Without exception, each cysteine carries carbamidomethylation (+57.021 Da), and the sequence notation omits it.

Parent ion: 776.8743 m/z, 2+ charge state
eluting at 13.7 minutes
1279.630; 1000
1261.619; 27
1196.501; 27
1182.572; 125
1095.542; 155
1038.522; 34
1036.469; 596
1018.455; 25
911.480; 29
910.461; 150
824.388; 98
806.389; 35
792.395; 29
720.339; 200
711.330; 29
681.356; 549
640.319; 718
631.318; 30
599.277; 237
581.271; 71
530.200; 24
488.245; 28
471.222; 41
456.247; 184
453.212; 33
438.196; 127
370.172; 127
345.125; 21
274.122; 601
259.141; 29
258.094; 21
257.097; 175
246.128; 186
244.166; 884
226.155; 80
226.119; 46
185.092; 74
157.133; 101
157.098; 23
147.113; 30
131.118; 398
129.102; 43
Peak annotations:
ion	m/z
y(1)	147.11
y(2)	244.17
y(4)	456.25
y(6)	681.36
y(8)	910.46
y(9)	1038.52
y(10)	1095.54
y(11)	1182.57
y(12)	1279.63
y(12) 2+	640.32
y(13) 2+	720.34
b(2)	274.12
y(1)-H2O	129.10
y(2)-H2O	226.16
y(7)-NH3	792.40
y(12)-H2O	1261.62
y(12)-H2O 2+	631.32
y(13)-H2O 2+	711.33
a(2)	246.13
internal PS-CO	157.10
internal PS	185.09
internal QP	226.12
internal CPS	345.13
internal PSGQ	370.17
internal PQPD	438.20
internal PSGQT	471.22
internal PSGQTQ	599.28
Assignment: ICPSGQTQPQPDPK
Est. probability: 99%
PTMs: only the fixed ones
Molecular formula: C65H105N19O23S
Monoisotopic mass: 1551.7351 Da
Share of listed intensity explained: 77%
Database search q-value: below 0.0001
Organism: Nezara viridula
Observed mass: 1551.734 Da

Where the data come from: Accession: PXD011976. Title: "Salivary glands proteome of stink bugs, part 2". The specimen is from Nezara viridula. Salivary glands from four mature females dissected, crushed and sonicated in extraction buffer; reduced, alkylated, cleaned up with a 2D Clean-Up Kit, digested in solution with trypsin; LC-MS/MS on Q Exactive Plus, positive ion mode. The peptides result from digestion with trypsin. Instrument: Q Exactive Plus.